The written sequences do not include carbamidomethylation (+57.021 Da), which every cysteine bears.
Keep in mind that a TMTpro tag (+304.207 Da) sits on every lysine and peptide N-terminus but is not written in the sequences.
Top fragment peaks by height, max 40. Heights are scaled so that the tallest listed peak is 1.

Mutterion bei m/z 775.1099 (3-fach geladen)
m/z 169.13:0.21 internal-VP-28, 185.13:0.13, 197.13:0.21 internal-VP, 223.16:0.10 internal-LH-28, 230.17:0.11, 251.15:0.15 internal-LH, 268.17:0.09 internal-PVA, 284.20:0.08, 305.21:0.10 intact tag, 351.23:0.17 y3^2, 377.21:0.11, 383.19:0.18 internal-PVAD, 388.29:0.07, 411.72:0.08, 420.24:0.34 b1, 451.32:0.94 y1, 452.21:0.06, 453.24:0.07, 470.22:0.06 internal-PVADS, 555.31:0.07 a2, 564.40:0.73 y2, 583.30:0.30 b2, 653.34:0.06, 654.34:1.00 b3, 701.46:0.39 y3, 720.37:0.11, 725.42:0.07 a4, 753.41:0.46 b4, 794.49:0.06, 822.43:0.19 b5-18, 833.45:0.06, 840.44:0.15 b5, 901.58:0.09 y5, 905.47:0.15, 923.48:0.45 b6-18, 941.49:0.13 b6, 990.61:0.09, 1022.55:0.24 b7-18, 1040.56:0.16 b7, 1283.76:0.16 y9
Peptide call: DYAVSTVPVADSLHLK
Assignment confidence: 0.99
Runners-up: n/a
Modifications: only the fixed ones; Matched intensity: 85%; Bonds covered: 11 of 15; Order not shown by the fragments: P8-D11, S12-L13

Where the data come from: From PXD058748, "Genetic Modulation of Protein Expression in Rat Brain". The material is from Rattus norvegicus. Conditions of this sample: material: whole brain. Digestion: trypsin. Setup: Orbitrap Fusion, HCD.